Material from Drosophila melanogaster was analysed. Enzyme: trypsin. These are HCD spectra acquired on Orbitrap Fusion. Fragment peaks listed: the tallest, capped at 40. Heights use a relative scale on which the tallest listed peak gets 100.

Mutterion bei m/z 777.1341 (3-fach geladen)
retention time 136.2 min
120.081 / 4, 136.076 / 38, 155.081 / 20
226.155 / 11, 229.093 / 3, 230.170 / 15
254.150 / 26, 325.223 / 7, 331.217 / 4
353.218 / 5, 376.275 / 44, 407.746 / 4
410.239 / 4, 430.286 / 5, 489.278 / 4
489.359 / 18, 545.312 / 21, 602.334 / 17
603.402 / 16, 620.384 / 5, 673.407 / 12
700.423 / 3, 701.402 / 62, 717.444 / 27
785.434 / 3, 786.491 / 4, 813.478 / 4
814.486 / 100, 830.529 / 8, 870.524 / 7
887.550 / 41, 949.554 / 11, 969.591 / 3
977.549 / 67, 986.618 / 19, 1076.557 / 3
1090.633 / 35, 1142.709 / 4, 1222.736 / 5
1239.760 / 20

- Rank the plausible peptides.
  (+229.16)-TVDGVLYLPGVVGLNNIK(+229.16) (0.99)

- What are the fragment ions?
  814.486: b6; 977.549: b7; 701.402: b5; 376.275: y1; 887.550: y6; 136.076: immonium Y; 1090.633: b8; 717.444: y4; 254.150: int(PGV); 545.312: b3; 1239.760: y10; 155.081: int(PG); 986.618: y7; 489.359: y2; 602.334: b4; 603.402: y3; 230.170: tag ion; 673.407: a5; 949.554: a7; 830.529: y5; 870.524: y6-NH3; 620.384: y10²⁺; 353.218: int(PGVV); 430.286: b2; 1222.736: y10-NH3; 1142.709: y9; 786.491: a6; 410.239: int(PGVVG); 331.217: b1; 700.423: y4-NH3; 969.591: y7-NH3; 229.093: int(NN)

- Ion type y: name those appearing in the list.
  y1, y2, y3, y4, y5, y6, y7, y9 and y10.

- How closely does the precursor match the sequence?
  Error -0.8 ppm vs. calculated m/z 777.1347.

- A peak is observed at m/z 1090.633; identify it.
  The ion b8 gives the peak at m/z 1090.633; it corresponds to the first 8 residues (TVDGVLYL), charge 1+.

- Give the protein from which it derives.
  Ubiquitin carboxyl-terminal hydrolase 39 (Usp39, Q9VWP1), residues 148 to 165.